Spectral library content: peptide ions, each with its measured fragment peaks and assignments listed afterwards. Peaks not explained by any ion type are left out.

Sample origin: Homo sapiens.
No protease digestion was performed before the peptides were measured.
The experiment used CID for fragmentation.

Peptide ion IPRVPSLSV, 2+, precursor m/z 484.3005
187.107 5 y2-H2O
205.118 37 y2
382.245 9 b7^2
416.756 30 b8-H2O^2
418.754 14 y8-H2O^2
425.761 54 b8^2
427.758 26 y8^2
466.314 13 b4
502.287 16 y5
632.387 8 b6-H2O
650.399 16 b6
757.455 7 y7
763.483 100 b7
836.499 7 y8-H2O
850.513 24 b8
854.509 11 y8
Match confidence: 0.99

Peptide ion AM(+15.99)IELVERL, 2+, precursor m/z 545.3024
219.080 21 b2
243.133 3 internal IE
288.203 13 y2
304.168 2 a3
332.163 15 b3
356.218 1 internal IEL
417.245 38 y3
433.210 3 a4
443.195 4 b4-H2O
461.206 20 b4
479.754 100 b8^2
509.783 6 y8^2
513.303 14 precursor-CH4SO^2
516.313 40 y4
574.290 18 b5
609.359 5 b6-CH4SO
629.398 41 y5
645.362 2 a6
655.349 1 b6-H2O
673.359 23 b6
740.430 8 y6-H2O
758.440 56 y6
802.401 12 b7
853.514 1 y7-H2O
871.524 97 y7
958.496 5 b8
Match confidence: 0.99

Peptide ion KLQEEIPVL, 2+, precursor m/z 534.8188
169.134 4 internal PV-CO
197.128 6 internal PV
328.223 62 y3
370.245 2 b3
419.737 22 b7^2
441.307 7 y4
460.761 2 b8-NH3^2
469.271 28 b8^2
499.285 1 b4
628.330 7 b5
699.394 2 y6
741.414 100 b6
809.443 2 y7-H2O
838.466 1 b7
922.521 1 y8-H2O
937.535 32 b8
Match confidence: 0.99